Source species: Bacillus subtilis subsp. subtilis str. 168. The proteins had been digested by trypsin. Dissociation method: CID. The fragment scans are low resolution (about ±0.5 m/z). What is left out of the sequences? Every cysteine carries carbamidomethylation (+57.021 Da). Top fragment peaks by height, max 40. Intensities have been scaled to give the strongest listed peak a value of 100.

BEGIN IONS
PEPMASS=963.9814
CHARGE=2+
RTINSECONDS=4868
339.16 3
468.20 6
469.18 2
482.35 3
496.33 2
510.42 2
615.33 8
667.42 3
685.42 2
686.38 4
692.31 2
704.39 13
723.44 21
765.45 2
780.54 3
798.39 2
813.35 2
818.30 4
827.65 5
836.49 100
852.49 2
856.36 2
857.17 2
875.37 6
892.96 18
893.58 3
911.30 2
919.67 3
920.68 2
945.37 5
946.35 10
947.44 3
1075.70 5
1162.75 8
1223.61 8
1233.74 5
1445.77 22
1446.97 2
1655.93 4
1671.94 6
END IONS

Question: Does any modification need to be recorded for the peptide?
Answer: No modification to report.

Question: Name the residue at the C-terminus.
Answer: R, that is, arginine.

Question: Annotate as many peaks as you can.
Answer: 704.39 [y6] | 818.30 [y7 +N] | 875.37 [y8 +G] | 1075.70 [y10 +IS] | 1162.75 [y11 +S] | 1233.74 [y12 +A] | 1445.77 [y14 +PD] | 723.44 [y14^2] | 1671.94 [y16 +PE] | 836.49 [y16^2] | 892.96 [y17^2 +L] | 482.35 [b5] | 765.45 [b8 +PDA] | 852.49 [b9 +S] | 1223.61 [b13] | 1655.93 [b17] | 686.38 [y6-H2O] | 827.65 [y16-H2O^2] | 919.67 [y18-H2O^2]

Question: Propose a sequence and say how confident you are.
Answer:
1. AALPEPDASISGNPYTAPR - 99%

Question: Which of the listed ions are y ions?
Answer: y6, y7, y8, y10, y11, y12, y14, y16 and y17.

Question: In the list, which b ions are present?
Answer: b5, b8, b9, b13 and b17.